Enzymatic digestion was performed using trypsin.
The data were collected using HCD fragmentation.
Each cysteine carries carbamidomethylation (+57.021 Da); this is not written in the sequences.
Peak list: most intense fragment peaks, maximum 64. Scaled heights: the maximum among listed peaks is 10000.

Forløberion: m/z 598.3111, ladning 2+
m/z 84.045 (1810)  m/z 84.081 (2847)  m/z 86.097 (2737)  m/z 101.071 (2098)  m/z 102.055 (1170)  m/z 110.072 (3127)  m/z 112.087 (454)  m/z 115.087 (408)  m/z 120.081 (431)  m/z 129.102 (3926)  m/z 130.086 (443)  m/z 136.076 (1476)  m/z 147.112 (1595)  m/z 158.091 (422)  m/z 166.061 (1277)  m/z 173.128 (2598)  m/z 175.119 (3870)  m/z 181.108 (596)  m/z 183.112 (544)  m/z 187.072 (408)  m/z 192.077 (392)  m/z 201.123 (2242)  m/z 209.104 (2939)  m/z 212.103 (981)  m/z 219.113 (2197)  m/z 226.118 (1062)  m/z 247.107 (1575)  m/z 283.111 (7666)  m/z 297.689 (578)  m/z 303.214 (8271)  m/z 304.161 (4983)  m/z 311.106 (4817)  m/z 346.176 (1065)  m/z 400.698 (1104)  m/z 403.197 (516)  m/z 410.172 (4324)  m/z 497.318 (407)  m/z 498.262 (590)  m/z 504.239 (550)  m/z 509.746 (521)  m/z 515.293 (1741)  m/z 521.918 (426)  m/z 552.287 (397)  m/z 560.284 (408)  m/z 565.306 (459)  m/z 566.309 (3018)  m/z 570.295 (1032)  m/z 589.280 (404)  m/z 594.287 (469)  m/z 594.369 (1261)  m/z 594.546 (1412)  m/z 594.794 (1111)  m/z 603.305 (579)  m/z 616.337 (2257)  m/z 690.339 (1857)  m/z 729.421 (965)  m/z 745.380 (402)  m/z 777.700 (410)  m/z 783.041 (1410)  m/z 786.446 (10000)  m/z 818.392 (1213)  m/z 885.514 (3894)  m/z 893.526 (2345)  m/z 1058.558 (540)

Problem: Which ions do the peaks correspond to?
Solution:
- 175.12: y1
- 303.21: y2
- 515.29: y4
- 616.34: y5
- 729.42: y6
- 786.45: y7
- 885.51: y8
- 311.11: b2
- 410.17: b3
- 158.09: y1-NH3
- 498.26: y4-NH3
- 247.11: b2-CH4SO
- 346.18: b3-CH4SO
- 403.20: b4-CH4SO
- 283.11: a2
- 566.31: prec-CH4SO^2+
- 84.08: imm. K-NH3
- 86.10: imm. L/I
- 112.09: imm. R-NH3
- 136.08: imm. Y

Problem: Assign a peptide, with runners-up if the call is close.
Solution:
  M(+15.99)YVGLTPDKR - 99%

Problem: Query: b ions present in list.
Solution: b2 and b3.

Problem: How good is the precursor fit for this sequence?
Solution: The m/z calculates to 598.3106, so the error is +0.8 ppm.